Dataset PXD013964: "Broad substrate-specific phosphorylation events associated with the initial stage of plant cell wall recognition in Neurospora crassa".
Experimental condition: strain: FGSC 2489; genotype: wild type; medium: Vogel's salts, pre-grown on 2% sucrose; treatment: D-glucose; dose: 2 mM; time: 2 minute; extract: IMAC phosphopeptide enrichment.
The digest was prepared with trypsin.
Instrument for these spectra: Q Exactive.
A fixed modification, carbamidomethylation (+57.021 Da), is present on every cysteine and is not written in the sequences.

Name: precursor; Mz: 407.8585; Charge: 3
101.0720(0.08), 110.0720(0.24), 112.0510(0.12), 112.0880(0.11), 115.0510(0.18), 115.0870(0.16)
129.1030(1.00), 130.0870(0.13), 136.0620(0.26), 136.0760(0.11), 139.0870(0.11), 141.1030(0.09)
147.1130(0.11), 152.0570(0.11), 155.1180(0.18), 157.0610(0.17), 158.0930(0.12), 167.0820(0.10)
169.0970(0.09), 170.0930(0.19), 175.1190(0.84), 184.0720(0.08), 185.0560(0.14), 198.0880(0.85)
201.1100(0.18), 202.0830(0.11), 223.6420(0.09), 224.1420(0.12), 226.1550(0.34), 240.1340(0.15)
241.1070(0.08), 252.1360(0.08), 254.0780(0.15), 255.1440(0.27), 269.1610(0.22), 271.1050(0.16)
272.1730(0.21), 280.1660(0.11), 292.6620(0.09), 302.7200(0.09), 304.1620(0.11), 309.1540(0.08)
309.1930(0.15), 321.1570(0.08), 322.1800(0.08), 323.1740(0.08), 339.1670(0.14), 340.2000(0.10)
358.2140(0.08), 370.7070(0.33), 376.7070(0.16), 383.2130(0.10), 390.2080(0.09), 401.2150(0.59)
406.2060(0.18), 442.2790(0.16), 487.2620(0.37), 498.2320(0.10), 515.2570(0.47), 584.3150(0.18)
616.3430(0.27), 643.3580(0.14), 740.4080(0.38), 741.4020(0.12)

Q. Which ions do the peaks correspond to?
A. 175.1190 [y1], 304.1620 [y2], 401.2150 [y3], 201.1100 [y3(2+)], 515.2570 [y4], 643.3580 [y5], 322.1800 [y5(2+)], 740.4080 [y6], 370.7070 [y6(2+)], 202.0830 [b2], 158.0930 [y1-17], 498.2320 [y4-17], 184.0720 [b2-18], 185.0560 [b2-17], 271.1050 [b3-98], 340.2000 [int(PKN)], 112.0880 [imm(R-17)]

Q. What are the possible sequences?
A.
1. SNS[Phospho]IPKNPER (strong, 90%)
2. S[Phospho]NSIPKNPER (very weak, 10%)
Same sequence; the site is what is uncertain.